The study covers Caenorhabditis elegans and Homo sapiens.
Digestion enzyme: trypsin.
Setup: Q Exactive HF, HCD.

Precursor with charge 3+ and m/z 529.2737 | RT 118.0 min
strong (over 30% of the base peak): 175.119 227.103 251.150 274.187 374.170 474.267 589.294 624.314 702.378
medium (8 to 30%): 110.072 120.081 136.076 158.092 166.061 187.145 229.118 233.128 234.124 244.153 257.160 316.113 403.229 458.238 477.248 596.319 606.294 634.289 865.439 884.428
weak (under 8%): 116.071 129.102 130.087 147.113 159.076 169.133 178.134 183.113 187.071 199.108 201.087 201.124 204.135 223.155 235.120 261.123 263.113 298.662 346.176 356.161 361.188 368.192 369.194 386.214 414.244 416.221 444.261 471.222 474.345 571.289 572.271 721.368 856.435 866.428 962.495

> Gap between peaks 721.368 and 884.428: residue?
The residue mass of tyrosine (Y) is 163.063, which matches the gap of 163.060.

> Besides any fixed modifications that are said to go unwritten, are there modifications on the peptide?
Nope.

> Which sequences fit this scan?
LHPEFPYLDAEVR
Match confidence: 0.99

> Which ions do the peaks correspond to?
* 175.119 = y1
* 274.187 = y2
* 403.229 = y3
* 474.267 = y4
* 589.294 = y5
* 702.378 = y6
* 865.439 = y7
* 962.495 = y8
* 251.150 = b2
* 477.248 = b4
* 624.314 = b5
* 721.368 = b6
* 361.188 = b6++
* 884.428 = b7
* 158.092 = y1-NH3
* 257.160 = y2-NH3
* 571.289 = y5-H2O
* 572.271 = y5-NH3
* 866.428 = b7-H2O
* 223.155 = a2
* 596.319 = a5
* 856.435 = a7
* 159.076 = int(DA-CO)
* 187.071 = int(DA)
* 199.108 = int(PE-CO)
* 201.087 = int(AE)
* 201.124 = int(LD-CO)
* 227.103 = int(PE)
* 229.118 = int(LD)
* 233.128 = int(PY-CO)
* 235.120 = int(HP)
* 261.123 = int(PY)
* 316.113 = int(DAE)
* 356.161 = int(PEF-H2O)
* 374.170 = int(PEF)
* 471.222 = int(PEFP)
* 634.289 = int(PEFPY)
* 110.072 = imm. H
* 120.081 = imm. F
* 136.076 = imm. Y

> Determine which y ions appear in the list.
y1, y2, y3, y4, y5, y6, y7 and y8.

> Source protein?
Probable glycerol-3-phosphate dehydrogenase, mitochondrial (gpdh-3, P90795, Caenorhabditis elegans), residues 528 to 540.

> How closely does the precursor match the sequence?
The mass error is +3.5 ppm, as the calculated m/z is 529.2718.

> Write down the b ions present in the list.
b2, b4, b5, b6 and b7.